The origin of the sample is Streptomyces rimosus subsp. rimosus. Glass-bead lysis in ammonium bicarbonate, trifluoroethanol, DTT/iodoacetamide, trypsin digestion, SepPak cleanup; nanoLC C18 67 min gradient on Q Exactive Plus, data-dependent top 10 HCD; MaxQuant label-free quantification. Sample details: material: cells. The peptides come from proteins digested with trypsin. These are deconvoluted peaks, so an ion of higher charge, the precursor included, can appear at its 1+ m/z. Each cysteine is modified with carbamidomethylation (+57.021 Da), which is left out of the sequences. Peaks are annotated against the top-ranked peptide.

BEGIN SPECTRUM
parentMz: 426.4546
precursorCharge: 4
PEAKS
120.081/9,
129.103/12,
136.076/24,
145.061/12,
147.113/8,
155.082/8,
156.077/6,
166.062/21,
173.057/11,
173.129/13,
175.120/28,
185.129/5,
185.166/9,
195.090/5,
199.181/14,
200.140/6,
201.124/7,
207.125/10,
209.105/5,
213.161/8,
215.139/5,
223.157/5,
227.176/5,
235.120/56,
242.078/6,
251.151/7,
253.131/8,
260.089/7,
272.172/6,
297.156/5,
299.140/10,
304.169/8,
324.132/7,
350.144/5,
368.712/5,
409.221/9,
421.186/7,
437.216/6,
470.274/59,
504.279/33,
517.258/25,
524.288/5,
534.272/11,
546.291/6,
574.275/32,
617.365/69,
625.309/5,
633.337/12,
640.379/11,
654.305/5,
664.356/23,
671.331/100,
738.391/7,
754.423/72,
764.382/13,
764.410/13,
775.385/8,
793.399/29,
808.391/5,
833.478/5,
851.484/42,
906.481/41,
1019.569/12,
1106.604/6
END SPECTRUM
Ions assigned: 175.12 y1, 517.26 y4, 574.28 y5, 671.33 y6, 808.39 y7, 764.38 b7, 654.31 y6-NH3, 324.13 int(DHA), 421.19 int(PDHA), 437.22 int(DHAI), 534.27 int(PDHAI), 633.34 int(PDHAIV)
Peptide matches:
1. MPDHAIVMHPGPMNR (0.90)
Mods: none
Molecular formula: C72H115N23O19S3
Calculated mass: 1701.7902 Da
Mass error: -0.5 ppm
Share of listed intensity explained: 24%
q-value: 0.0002
Protein match: Aspartate carbamoyltransferase (pyrB, A0ABY3ZA94)
Protein positions: 258-272